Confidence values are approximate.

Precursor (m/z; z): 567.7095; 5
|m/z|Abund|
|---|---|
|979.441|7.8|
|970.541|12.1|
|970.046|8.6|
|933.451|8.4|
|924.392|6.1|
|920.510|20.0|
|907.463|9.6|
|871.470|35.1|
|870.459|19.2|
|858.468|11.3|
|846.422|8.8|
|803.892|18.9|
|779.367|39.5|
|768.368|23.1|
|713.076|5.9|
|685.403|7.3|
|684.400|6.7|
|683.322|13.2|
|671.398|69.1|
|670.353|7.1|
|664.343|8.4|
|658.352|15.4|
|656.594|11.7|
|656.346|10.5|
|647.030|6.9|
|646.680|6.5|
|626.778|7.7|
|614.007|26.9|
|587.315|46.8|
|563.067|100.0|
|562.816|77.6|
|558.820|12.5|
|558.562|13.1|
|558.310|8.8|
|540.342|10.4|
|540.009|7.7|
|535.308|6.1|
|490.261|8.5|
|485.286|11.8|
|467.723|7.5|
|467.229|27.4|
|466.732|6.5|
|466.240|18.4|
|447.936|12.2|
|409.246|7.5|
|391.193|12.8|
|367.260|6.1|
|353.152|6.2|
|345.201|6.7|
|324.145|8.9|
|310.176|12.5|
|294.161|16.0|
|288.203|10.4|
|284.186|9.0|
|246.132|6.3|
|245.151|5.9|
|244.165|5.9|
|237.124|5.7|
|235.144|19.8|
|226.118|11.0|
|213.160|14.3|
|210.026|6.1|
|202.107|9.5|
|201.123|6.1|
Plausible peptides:
1. VLLSSHLGRPKDGPEDKFSLAPVSER (prob. 0.60)
Precursor neutral mass: 2833.511 Da
Assigned peaks: 213.160: b_2, 237.124: y_4-NH3^2, 294.161: y_5^2, 391.193: y_3, 490.261: y_4, 558.310: y_10-H2O^2, 587.315: y_5, 658.352: y_6, 858.468: y_8

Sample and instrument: Species: Ectocarpus siliculosus. Recorded for this sample: strain: Ec32; material: histones from isolated nuclei; extract: acid-extracted histones, SDS-PAGE gel band, protease digest. The protease used was trypsin. Instrument = Q Exactive HF-X; fragmentation = HCD.